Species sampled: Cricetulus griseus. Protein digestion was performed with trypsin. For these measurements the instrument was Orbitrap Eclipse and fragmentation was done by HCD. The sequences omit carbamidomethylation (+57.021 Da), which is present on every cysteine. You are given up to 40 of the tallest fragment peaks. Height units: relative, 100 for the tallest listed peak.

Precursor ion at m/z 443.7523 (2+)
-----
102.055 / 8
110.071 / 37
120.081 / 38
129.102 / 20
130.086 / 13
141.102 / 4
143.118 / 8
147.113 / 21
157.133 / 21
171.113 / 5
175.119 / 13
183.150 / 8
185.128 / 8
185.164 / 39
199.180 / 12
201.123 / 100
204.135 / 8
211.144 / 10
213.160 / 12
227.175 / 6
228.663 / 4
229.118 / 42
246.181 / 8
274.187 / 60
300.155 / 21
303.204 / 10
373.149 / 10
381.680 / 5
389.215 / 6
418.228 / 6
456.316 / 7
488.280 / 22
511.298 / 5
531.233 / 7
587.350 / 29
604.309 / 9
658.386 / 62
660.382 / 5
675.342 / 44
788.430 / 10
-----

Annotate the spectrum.
y1 +R (175.119) | y2 +V (274.187) | y3 +D (389.215) | y4 +V (488.280) | y5 +V (587.350) | y6 +A (658.386) | b2 +DL (229.118) | b3 +A (300.155) | a2 (201.123) | int. AV-CO (143.118) | int. LA-CO (157.133) | int. AV (171.113) | int. LA (185.128)

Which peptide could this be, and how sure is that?
1. DLAVVDVR, 99%

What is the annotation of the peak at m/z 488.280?
The annotation at m/z 488.280 is y4, which stands for the last 4 residues (VDVR), charge 1+.

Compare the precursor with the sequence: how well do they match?
m/z calculated: 443.7533. Resulting error: -2.2 ppm.